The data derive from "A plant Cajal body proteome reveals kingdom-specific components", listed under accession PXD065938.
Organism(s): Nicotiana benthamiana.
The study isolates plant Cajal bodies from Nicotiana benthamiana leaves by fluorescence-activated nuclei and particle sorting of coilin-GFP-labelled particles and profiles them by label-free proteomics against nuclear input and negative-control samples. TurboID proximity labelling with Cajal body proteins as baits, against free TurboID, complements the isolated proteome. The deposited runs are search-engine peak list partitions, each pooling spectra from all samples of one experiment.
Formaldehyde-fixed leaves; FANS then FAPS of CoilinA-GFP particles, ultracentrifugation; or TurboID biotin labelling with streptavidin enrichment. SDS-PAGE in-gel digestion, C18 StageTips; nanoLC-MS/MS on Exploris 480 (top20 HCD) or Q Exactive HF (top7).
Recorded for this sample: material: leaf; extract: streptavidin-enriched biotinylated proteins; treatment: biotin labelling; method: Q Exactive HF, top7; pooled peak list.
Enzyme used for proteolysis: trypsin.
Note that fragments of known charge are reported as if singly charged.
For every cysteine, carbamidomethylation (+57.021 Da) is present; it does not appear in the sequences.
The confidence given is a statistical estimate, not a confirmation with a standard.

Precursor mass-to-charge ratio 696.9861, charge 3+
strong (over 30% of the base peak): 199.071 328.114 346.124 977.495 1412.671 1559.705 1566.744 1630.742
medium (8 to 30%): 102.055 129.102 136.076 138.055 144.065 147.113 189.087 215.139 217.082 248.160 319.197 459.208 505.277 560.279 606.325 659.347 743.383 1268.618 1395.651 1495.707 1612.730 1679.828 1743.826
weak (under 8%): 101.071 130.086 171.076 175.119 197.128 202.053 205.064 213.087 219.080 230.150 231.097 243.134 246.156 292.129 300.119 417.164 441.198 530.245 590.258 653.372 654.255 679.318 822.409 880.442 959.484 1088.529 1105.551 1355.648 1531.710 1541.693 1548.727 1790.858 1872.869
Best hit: DTEIAM(ox)GSYQPHHTWATK
Probability: 99%
Calculated monoisotopic mass: 2087.9371 Da | Bond coverage: 16 of 17 | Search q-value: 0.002 | Precursor neutral mass: 2087.936 Da | Residues the ladder does not order: D1-T2
Peak labels:
328.114	b3-H2O
977.495	y8
1630.742	y14
346.124	b3
1412.671	y12
199.071	b2-H2O
1566.744	y14-CH4SO
1559.705	y13
189.087	a2
217.082	b2
102.055	immonium E
1743.826	y15
743.383	y6
248.160	y2
1395.651	y12-NH3
319.197	y3
1495.707	y13-CH4SO
1679.828	y15-CH4SO
1612.730	y14-H2O
136.076	immonium Y
606.325	y5
459.208	b4
215.139	int EI-CO
129.102	y1-H2O
147.113	y1
505.277	y4
1268.618	y10
1355.648	y11
959.484	y8-H2O
1872.869	y16
292.129	int YQ
880.442	y7
1088.529	y9-NH3
231.097	int TE
219.080	int AM(ox)
130.086	y1-NH3
101.071	immonium Q
530.245	b5
205.064	int M(ox)G
441.198	b4-H2O
1541.693	y13-H2O
243.134	int EI
230.150	y2-H2O
1105.551	y9
213.087	int TE-H2O